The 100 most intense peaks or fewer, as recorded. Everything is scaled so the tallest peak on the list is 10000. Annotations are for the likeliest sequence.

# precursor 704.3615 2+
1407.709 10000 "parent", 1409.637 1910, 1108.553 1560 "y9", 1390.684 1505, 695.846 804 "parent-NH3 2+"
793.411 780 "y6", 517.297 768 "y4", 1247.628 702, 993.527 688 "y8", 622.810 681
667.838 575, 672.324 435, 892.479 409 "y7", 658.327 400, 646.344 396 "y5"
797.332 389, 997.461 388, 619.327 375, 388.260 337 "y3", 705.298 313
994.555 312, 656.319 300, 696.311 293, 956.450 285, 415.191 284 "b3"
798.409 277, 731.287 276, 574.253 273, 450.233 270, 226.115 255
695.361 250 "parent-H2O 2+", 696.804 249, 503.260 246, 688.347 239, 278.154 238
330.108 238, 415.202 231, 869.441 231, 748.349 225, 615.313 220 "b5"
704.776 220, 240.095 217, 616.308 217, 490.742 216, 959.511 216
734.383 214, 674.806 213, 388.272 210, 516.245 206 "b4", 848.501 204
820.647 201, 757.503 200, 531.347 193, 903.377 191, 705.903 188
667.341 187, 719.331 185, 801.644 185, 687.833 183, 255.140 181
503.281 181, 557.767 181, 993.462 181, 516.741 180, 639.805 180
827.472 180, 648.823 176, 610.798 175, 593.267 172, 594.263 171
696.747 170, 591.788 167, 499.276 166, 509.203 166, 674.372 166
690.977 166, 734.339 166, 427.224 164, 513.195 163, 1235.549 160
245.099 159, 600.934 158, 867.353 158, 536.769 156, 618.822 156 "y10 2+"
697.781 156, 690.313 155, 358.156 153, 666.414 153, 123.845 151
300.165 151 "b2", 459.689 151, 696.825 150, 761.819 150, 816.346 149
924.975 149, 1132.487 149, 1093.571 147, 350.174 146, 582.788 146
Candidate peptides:
1. [Carbamidomethyl]-NKDTVFEEQIK	60%
2. NK[Carbamidomethyl]DTVFEEQIK	10%
3. something else	30%
Measured neutral mass: 1406.708 Da

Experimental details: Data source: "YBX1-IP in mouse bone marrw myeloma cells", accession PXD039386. The sample was taken from Mus musculus. Enzymatic digestion was performed using trypsin. How were the spectra acquired? On Q Exactive HF, using CID.